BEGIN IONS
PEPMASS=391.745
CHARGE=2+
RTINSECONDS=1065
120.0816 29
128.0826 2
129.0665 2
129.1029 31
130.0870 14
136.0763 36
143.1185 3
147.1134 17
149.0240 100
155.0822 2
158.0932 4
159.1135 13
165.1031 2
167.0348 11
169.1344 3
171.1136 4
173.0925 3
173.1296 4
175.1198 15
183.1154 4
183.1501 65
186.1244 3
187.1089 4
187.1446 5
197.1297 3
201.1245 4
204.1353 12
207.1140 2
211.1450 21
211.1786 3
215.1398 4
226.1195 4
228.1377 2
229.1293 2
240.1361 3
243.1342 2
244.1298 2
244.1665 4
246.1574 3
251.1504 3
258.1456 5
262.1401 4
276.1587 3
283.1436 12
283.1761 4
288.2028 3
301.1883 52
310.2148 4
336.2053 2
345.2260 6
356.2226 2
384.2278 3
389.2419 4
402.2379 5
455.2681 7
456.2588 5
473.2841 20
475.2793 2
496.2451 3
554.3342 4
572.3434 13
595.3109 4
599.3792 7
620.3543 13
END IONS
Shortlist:
  [+26.0157]-ALVATPGK (85%)
  other (15%)
Modifications: an acetaldehyde adduct on the N-terminus | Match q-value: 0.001 | Protein match: Nucleolin (NCL, P19338) | Protein positions: 117-124 | Protein's organism: Homo sapiens | Observed mass: 781.475 Da | Order not fixed by the main ion series: A1-L2
Assigned peaks:
| m/z | ion |
|---|---|
| 183.1501 | a2 |
| 301.1883 | y3 |
| 129.1029 | y1-H2O |
| 211.1450 | b2 |
| 147.1134 | y1 |
| 130.0870 | y1-NH3 |
| 572.3434 | y6 |
| 204.1353 | y2 |
| 455.2681 | y5-H2O |
| 402.2379 | y4 |
| 187.1089 | y2-NH3 |
| 283.1761 | y3-H2O |
| 310.2148 | b3 |
| 554.3342 | y6-H2O |
| 186.1244 | y2-H2O |
| 384.2278 | y4-H2O |
| 228.1377 | y5-H2O²⁺ |

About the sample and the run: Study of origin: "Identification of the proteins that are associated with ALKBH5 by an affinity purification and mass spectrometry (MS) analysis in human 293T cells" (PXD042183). The sample was prepared from Homo sapiens. Sample conditions: strain: HEK293T; material: nuclear extract; genotype: overexpression of HA-tagged ALKBH5; treatment: anti-HA affinity purification (bait HA-ALKBH5); medium: DMEM with 10% fetal bovine serum; extract: anti-HA immunoprecipitate, in-gel. Protease: trypsin. Acquired on Q Exactive with HCD.